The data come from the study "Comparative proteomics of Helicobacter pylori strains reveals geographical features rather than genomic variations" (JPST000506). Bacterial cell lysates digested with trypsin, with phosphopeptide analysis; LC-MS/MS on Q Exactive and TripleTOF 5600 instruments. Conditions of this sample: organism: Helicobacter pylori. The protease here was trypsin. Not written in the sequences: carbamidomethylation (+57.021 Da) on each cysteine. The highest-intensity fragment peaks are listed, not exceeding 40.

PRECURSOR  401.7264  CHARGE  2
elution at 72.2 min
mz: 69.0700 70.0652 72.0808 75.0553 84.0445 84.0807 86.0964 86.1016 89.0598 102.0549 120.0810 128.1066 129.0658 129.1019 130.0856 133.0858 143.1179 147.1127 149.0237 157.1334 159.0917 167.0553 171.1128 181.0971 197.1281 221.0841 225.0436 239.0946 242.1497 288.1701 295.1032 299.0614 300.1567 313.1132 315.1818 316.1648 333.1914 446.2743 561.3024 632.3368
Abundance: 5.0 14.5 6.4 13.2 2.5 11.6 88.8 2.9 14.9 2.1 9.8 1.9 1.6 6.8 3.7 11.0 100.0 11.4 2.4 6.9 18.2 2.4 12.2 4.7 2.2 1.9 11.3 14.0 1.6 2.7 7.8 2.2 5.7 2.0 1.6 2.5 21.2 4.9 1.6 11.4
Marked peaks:
mz,ion
147.11,y1
333.19,y2
446.27,y3
561.30,y4
632.34,y5
171.11,b2
242.15,b3
129.10,y1-H2O
130.09,y1-NH3
315.18,y2-H2O
316.16,y2-NH3
143.12,a2
300.16,IAD internal
84.08,Imm-K-NH3
86.10,Imm-L/I
159.09,Imm-W
Hits:
1. GIADIWK: 98%
Modified residues: none; Molecular formula: C38H59N9O10; Precursor mass error: -0.3 ppm; Intensity explained: 67%; Cleavages seen: 5 of 6; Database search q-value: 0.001; Residues whose order the peaks leave open: G1-I2